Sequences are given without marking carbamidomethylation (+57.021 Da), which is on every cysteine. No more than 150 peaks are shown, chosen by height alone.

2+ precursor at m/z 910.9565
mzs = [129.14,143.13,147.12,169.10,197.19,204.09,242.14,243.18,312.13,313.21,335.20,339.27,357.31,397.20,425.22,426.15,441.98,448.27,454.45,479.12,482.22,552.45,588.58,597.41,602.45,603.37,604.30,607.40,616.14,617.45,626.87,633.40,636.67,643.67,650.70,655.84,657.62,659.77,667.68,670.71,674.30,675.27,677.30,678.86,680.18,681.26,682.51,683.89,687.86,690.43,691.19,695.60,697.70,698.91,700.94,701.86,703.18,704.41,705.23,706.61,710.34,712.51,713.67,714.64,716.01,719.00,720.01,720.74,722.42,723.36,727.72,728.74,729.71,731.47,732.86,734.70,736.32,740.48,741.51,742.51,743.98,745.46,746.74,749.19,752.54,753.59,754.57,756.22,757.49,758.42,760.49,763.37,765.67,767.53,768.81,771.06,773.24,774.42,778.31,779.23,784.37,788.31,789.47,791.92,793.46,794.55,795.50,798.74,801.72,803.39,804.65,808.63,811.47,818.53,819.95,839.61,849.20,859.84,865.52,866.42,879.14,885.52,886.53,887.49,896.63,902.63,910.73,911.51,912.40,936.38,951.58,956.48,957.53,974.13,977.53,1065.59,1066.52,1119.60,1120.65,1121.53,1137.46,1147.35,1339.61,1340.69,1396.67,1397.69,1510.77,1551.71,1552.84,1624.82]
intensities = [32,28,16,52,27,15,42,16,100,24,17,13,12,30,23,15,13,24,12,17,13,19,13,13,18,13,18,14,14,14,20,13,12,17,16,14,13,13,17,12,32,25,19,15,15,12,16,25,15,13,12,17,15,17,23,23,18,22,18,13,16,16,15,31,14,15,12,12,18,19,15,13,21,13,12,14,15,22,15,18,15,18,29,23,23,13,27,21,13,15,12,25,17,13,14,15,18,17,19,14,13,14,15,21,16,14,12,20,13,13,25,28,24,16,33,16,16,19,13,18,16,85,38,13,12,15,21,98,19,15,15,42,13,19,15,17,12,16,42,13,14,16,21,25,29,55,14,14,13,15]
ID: PVDIGGYYAPNPELTSK (confident)
PTMs: none
Calculated mass: 1819.8992 Da
Precursor mass error: -0.4 ppm
Share of listed intensity explained: 22%
Bonds covered: 12 of 16
Neutral mass: 1819.898 Da
Order taken from the database: P1-V2, G6-Y7, P12-E13, T15-S16
Annotation:
129.14,y1-H2O
147.12,y1
169.10,a2
197.19,b2
312.13,b3
335.20,y3
397.20,a4
425.22,b4
448.27,y4
482.22,b5
674.30,y6
788.31,y7
885.52,y8
886.53,y8 13C
936.38,b9
956.48,y9
957.53,y9 13C
1119.60,y10
1339.61,y12
1396.67,y13
1624.82,y15

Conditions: The protease used was trypsin. Run on Orbitrap Fusion, fragmented with HCD. Expect fragment mass errors of up to 0.5 m/z.